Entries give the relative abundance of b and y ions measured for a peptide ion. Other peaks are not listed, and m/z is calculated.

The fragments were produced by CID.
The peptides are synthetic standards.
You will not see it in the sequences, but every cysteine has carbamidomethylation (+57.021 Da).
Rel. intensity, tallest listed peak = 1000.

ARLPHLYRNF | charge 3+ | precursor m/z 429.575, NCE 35
(166.086; 72) y1
(171.118; 2) b3++
(228.146; 58) b2
(280.129; 9) y2
(288.174; 1000) b5++
(300.150; 8) y4++
(341.230; 85) b3
(344.716; 275) b6++
(356.692; 230) y5++
(425.222; 1) y6++
(436.230; 97) y3
(438.282; 122) b4
(473.748; 33) y7++
(504.299; 51) b8++
(530.290; 20) y8++
(561.320; 107) b9++
(575.341; 514) b5
(599.294; 786) y4
(608.341; 1) y9++
(688.425; 10) b6
(712.378; 668) y5
(849.437; 14) y6
(851.489; 4) b7
(946.489; 1) y7
(1059.573; 1) y8

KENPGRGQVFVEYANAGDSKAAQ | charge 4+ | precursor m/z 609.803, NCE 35
(209.126; 2) y4++
(218.114; 8) y2
(228.126; 14) b6+++
(235.124; 9) b4++
(247.133; 2) b7+++
(252.642; 8) y5++
(258.145; 42) b2
(289.151; 21) y3
(289.819; 3) b8+++
(310.156; 2) y6++
(322.842; 15) b9+++
(338.667; 9) y7++
(370.196; 13) b7++
(371.865; 8) b10+++
(372.188; 8) b3
(374.185; 16) y8++
(404.888; 20) b11+++
(417.246; 43) y4
(431.207; 40) y9++
(483.759; 51) b9++
(502.256; 159) b13+++
(504.278; 237) y5
(525.935; 706) b14+++
(526.262; 706) b5
(548.257; 100) y11++
(557.294; 98) b10++
(619.305; 147) y6
(637.650; 25) y18+++
(644.978; 24) b18+++
(656.657; 6) y19+++
(662.312; 34) y13++
(671.349; 335) b12++
(673.989; 40) b19+++
(676.326; 933) y7
(682.363; 64) b6
(727.022; 86) y21+++
(735.847; 43) y14++
(740.366; 60) b21+++
(747.363; 100) y8
(752.881; 943) b13++
(785.381; 33) y15++
(788.399; 1000) b14++
(845.421; 437) b15++
(849.410; 263) y16++
(861.406; 29) y9
(867.443; 21) b8
(877.921; 9) y17++
(880.939; 13) b16++
(932.443; 3) y10
(966.512; 3) b9
(966.964; 3) b18++
(984.482; 9) y19++
(1010.480; 12) b19++
(1074.527; 3) b20++
(1110.046; 2) b21++

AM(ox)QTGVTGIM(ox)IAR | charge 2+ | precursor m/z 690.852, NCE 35
(219.080; 54) b2
(246.156; 90) y2
(347.138; 84) b3
(359.240; 88) y3
(389.218; 12) y7++
(438.752; 3) y8++
(448.186; 180) b4
(505.208; 85) b5
(506.276; 359) y4
(581.816; 335) y11++
(604.276; 369) b6
(619.360; 90) y5
(655.334; 86) y12++
(676.381; 515) y6
(705.324; 88) b7
(762.345; 40) b8
(777.429; 1000) y7
(875.429; 192) b9
(876.497; 237) y8
(933.519; 477) y9
(1022.465; 59) b10
(1034.566; 238) y10
(1135.549; 89) b11
(1162.625; 244) y11
(1206.586; 89) b12

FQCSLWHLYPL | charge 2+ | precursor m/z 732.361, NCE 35
(229.155; 210) y2
(276.134; 13) b2
(392.218; 16) y3
(436.165; 9) b3
(471.266; 3) y7++
(480.213; 16) b7++
(505.302; 12) y4
(523.197; 11) b4
(536.755; 3) b8++
(594.797; 14) y9++
(618.287; 110) b9++
(636.281; 24) b5
(642.361; 48) y5
(658.826; 20) y10++
(666.813; 74) b10++
(822.360; 22) b6
(828.440; 24) y6
(941.524; 24) y7
(959.419; 40) b7
(1028.556; 18) y8
(1072.503; 43) b8
(1188.587; 51) y9
(1235.567; 1000) b9
(1316.646; 3) y10

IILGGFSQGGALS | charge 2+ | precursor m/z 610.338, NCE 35
(219.134; 58) y2
(227.175; 78) b2
(290.171; 4) y3
(340.259; 111) b3
(347.193; 10) y4
(397.281; 25) b4
(404.214; 54) y5
(454.302; 64) b5
(532.273; 55) y6
(601.371; 1000) b6
(619.305; 174) y7
(688.403; 48) b7
(766.373; 91) y8
(816.461; 120) b8
(823.394; 42) y9
(873.483; 22) b9
(880.416; 238) y10
(930.504; 37) b10
(993.500; 64) y11
(1001.541; 809) b11
(1106.584; 5) y12
(1114.625; 96) b12